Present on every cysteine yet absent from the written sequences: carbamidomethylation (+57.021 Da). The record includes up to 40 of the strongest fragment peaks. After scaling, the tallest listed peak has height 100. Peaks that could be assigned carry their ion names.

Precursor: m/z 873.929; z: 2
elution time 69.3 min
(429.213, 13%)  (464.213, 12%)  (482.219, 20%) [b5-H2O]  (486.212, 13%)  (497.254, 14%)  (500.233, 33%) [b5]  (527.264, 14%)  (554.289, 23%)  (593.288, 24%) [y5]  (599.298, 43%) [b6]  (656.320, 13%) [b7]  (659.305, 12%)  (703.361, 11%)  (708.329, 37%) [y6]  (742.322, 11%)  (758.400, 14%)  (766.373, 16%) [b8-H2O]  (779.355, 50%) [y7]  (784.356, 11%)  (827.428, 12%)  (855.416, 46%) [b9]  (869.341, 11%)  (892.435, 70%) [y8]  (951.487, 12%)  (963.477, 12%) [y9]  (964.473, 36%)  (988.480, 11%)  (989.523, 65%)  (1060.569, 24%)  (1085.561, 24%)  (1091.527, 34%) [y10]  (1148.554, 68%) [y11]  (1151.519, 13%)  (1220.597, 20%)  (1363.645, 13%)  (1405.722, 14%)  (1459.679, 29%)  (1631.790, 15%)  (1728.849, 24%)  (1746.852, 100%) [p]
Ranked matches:
- GVDIDVGQAIADEM[Oxidation]GLK [very strong, 99%]
Modified residues: oxidation on M14
Explained intensity: 55%
Bonds covered: 8 of 16
Observed mass: 1745.843 Da

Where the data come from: The protein sample was treated with trypsin for digestion. The spectra were recorded on timsTOF Pro.